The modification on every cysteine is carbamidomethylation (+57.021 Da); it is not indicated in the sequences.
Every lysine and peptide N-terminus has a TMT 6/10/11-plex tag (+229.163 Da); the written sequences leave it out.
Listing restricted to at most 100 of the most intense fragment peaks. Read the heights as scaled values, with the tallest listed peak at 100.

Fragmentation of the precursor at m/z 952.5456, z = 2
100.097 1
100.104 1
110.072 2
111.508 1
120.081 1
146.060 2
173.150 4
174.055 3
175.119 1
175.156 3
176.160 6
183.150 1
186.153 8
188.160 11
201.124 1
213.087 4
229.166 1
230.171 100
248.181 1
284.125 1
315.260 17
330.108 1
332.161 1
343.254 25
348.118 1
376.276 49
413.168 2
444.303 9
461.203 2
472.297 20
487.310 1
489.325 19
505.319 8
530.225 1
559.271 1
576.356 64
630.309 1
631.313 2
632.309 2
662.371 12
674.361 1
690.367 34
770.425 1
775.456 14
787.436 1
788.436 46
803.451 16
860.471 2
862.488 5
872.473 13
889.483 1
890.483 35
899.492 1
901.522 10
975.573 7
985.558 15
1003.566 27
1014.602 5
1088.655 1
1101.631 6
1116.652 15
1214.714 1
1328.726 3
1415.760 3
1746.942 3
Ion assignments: {"230.171": "intact tag", "576.356": "y3", "376.276": "y1", "788.436": "y5", "890.483": "b5", "690.367": "b3", "1003.566": "b6", "343.254": "b1", "472.297": "b2", "315.260": "a1", "803.451": "b4", "1116.652": "b7", "985.558": "b6-H2O", "775.456": "a4", "872.473": "b5-H2O", "662.371": "a3", "901.522": "y6", "444.303": "a2", "505.319": "y2", "975.573": "a6", "1101.631": "y8", "862.488": "a5", "1014.602": "y7", "213.087": "internal PD", "1328.726": "b9", "1415.760": "y10-NH3", "413.168": "internal PDAE", "461.203": "internal EW[+31.9898]L", "348.118": "internal EW[+31.9898]", "674.361": "y4-NH3", "1214.714": "y9", "332.161": "internal W[+31.9898]L", "201.124": "internal LS", "770.425": "y5-H2O", "284.125": "internal PDA", "1088.655": "a7", "330.108": "internal EW[+31.9898]-H2O", "487.310": "y2-H2O"}
Peptide matches:
* LEW[+31.9898]LSLLPDAEK: 90%
Elemental formula: C82[13C]8H144N16[15N]2O26; Monoisotopic mass: 1903.0708 Da; Matched intensity: 87%; Bonds covered: 10 of 11; Taxon: Mus musculus; Observed mass: 1903.077 Da; Order taken from the database: P8-D9

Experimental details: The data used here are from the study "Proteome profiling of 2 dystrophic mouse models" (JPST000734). Sample: Mus musculus. The sample: strain: C57BL/6 background; material: tibialis anterior muscle; health: mixed: healthy and Duchenne muscular dystrophy models; time: 80 weeks of age; multiplexed genotypes: wild type, mdx, mdx52 (3 mice each); fraction: IEF fraction 27. The sample was digested using trypsin. Instrument: Q Exactive; fragmentation: HCD.